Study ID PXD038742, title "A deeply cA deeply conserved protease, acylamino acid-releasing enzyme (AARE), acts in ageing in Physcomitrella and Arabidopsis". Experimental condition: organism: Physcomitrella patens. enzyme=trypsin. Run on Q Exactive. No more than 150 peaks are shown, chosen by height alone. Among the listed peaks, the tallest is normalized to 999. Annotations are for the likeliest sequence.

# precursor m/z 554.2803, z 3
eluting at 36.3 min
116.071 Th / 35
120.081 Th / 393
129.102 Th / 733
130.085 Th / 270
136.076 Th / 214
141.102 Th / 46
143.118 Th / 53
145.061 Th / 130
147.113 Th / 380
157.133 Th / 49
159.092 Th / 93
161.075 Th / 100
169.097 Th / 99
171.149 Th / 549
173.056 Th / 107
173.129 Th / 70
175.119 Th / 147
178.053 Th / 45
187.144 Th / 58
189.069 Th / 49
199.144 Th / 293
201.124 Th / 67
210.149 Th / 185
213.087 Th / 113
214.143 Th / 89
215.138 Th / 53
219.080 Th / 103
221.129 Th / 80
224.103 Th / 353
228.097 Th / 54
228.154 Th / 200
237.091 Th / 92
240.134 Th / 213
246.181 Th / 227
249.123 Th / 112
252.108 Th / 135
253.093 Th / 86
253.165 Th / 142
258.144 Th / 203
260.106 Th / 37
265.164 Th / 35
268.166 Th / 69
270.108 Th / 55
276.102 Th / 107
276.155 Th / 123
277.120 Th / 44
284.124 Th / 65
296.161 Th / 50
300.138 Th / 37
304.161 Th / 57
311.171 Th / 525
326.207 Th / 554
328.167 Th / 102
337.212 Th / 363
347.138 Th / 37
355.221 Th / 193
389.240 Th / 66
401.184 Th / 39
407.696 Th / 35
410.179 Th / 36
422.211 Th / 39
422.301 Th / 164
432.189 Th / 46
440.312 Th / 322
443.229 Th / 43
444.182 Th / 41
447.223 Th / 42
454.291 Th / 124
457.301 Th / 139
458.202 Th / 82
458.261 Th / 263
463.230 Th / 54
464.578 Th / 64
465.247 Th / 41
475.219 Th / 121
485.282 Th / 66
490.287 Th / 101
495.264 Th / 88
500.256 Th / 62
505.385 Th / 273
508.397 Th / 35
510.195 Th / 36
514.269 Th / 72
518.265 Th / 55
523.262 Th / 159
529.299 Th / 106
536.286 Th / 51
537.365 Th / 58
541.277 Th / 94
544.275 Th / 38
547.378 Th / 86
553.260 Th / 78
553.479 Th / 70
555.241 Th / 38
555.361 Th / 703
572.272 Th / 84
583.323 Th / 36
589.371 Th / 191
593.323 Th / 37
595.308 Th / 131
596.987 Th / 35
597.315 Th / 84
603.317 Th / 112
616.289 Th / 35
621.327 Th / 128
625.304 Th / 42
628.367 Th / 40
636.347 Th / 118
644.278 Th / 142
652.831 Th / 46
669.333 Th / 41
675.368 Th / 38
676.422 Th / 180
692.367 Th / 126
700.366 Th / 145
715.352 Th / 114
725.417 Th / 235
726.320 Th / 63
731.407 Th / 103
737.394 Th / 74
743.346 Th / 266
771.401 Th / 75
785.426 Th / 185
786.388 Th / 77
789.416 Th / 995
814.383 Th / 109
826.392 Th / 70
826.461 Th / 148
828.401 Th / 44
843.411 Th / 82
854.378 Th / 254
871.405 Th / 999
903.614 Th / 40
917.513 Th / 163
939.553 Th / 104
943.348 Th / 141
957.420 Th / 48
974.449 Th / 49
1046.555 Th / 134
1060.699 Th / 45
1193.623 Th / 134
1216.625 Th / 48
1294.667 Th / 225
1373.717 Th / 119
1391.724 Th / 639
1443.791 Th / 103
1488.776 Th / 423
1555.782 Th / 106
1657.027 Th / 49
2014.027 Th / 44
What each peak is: y1 = 147.113 | y2 = 276.155 | y3 = 389.240 | y4 = 490.287 | y5 = 621.327 | y5^2 = 311.171 | y6 = 692.367 | y7 = 789.416 | y8 = 917.513 | y9 = 1046.555 | y10 = 1193.623 | y10^2 = 597.315 | y11 = 1294.667 | y12 = 1391.724 | y12^3 = 464.578 | y13 = 1488.776 | b2 = 173.056 | b3 = 270.108 | y1-H2O = 129.102 | y1-NH3 = 130.085 | y2-H2O = 258.144 | y5-H2O = 603.317 | y7-H2O = 771.401 | y12-H2O = 1373.717 | a2 = 145.061 | PPT internal = 296.161 | PAM internal = 300.138 | PAMT internal = 401.184 | PPTF internal = 443.229 | PTFE internal = 475.219 | PAMTI internal = 514.269 | PPTFE internal = 572.272 | PPTFEK internal = 700.366 | imm. F = 120.081
Sequences that fit:
1. DGPPTFEKPAMTIEK (confidence 99%)
Modified residues: none
Calculated mass: 1659.8178 Da
Bond coverage: 13 of 14